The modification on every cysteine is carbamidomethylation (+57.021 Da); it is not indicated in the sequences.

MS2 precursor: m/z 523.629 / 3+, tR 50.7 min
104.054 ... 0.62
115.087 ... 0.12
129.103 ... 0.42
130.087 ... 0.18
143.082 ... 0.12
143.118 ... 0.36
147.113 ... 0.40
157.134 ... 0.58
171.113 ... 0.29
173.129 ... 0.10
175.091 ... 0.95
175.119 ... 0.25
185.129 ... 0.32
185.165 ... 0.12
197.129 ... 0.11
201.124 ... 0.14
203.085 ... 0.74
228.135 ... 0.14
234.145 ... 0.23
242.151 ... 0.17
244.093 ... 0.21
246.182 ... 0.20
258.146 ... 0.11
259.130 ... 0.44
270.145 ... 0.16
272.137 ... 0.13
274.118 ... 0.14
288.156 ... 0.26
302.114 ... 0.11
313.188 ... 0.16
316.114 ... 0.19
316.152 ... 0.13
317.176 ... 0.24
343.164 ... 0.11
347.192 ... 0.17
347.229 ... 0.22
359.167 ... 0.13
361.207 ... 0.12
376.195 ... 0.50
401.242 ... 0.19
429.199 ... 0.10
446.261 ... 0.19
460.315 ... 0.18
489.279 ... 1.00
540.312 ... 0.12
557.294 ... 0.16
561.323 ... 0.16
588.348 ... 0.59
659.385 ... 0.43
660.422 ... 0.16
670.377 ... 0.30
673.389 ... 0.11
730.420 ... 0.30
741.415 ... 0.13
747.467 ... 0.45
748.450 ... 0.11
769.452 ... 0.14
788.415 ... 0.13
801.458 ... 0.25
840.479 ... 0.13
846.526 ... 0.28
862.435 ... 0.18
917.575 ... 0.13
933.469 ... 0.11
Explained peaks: 259.130 = y2-NH3, 129.103 = y1-H2O, 147.113 = y1, 446.261 = y4, 130.087 = y1-NH3, 242.151 = b2, 347.192 = y3, 313.188 = b3, 788.415 = y8, 540.312 = b5, 258.146 = y2-H2O, 673.389 = y7
Possible peptides:
1) QIAINAGLDGAVVAEK - 90%
Chemical formula: C68H117N19O23
Monoisotopic mass: 1567.8570 Da
Bond coverage: 8 of 15
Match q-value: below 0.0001
Measured neutral mass: 1567.865 Da
Order not shown by the fragments: Q1-I2, I4-N5, A6-L8, G10-V12, A14-E15
Apparently also in the isolation window: IKDEALVAAAVLSNR [z=3] - 175.119 = y1, 376.195 = y3, 489.279 = y4, 557.294 = b5, 588.348 = y5, 659.385 = y6, 670.377 = b6, 730.420 = y7, 801.458 = y8, 840.479 = b8

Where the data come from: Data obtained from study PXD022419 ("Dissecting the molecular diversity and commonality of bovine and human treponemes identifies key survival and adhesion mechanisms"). Experimental condition: material: cell pellet. Enzyme: trypsin. Instrument | Q Exactive.